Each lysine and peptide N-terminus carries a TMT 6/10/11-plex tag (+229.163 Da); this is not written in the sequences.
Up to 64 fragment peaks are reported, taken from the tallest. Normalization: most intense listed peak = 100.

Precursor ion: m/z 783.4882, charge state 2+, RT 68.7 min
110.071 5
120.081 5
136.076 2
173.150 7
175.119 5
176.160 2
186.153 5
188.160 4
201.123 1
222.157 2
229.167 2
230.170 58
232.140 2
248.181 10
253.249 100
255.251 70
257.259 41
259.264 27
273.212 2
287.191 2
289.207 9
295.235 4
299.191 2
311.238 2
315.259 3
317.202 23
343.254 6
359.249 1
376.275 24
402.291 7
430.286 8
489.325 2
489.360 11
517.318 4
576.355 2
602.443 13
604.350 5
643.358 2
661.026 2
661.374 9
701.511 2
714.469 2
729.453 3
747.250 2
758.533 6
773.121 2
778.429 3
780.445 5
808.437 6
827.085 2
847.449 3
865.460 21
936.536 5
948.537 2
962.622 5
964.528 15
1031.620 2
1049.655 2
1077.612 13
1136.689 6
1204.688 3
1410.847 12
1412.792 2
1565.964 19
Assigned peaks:
- intact tag, 230.170
- y1, 376.275
- b1, 317.202
- b7, 865.460
- prec, 1565.964
- b8, 964.528
- y3, 602.443
- b9, 1077.612
- y2, 489.360
- a1, 289.207
- b5, 661.374
- b2, 430.286
- a2, 402.291
- b6, 808.437
- y5, 758.533
- y9, 1136.689
- a6, 780.445
- a8, 936.536
- b4, 604.350
- y7, 962.622
- imm F, 120.081
- b3, 517.318
- b7-H2O, 847.449
- y8, 1049.655
- a3, 489.325
- y4, 701.511
- a4, 576.355
- b5-H2O, 643.358
- y1-NH3, 359.249
Best match: SISSGFGVLLK
Match probability: 99%
Close rivals: none close
Mods: only the fixed ones | Elemental formula: C67[13C]8H126N14[15N]2O19 | Theoretical neutral mass: 1564.9594 Da | Matched intensity: 46% | Bond coverage: 10 of 10 | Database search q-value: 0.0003 | Protein's organism: Pisum sativum | Neutral mass: 1564.962 Da | Order not shown by the fragments: none

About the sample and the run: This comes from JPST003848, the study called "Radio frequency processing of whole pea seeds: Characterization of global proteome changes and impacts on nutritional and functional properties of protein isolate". The sample originates from Lathyrus oleraceus subsp. oleraceus. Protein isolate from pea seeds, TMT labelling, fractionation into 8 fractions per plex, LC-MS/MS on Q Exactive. Sample conditions: material: seed protein isolate. The proteins had been digested by trypsin. Instrument of acquisition: Q Exactive.